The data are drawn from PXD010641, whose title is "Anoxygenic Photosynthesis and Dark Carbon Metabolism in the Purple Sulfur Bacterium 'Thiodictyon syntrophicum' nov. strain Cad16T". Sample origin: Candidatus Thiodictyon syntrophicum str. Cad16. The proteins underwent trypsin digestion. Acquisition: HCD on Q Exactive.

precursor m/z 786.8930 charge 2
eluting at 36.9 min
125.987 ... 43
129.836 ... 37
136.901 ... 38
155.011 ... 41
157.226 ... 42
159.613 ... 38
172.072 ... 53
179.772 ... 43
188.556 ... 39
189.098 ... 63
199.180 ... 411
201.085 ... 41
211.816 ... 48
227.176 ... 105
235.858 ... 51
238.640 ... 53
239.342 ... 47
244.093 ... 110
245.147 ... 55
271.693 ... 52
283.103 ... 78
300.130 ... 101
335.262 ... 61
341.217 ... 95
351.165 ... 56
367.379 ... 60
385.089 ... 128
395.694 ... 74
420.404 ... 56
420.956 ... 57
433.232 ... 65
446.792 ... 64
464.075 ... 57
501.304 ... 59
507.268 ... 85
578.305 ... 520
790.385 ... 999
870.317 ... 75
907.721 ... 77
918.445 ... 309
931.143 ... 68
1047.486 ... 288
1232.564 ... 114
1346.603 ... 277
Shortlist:
1) IINGQEQPDAGQFR | confident
Chemical formula: C67H105N21O23; Mass error: +1.4 ppm; Cleavages seen: 7 of 13; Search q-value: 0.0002; Protein match: Energy-dependent translational throttle protein EttA (ettA, A0A2K8UCA1); Protein positions: 368-381; Protein's organism: Candidatus Thiodictyon
Marked peaks:
| m/z | ion |
|---|---|
| 172.072 | internal-NG |
| 199.180 | a2 |
| 227.176 | b2 |
| 244.093 | internal-DAG |
| 300.130 | internal-NGQ |
| 341.217 | b3 |
| 395.694 | y7²⁺ |
| 507.268 | y4 |
| 578.305 | y5 |
| 790.385 | y7 |
| 918.445 | y8 |
| 1047.486 | y9 |
| 1232.564 | y11 |
| 1346.603 | y12 |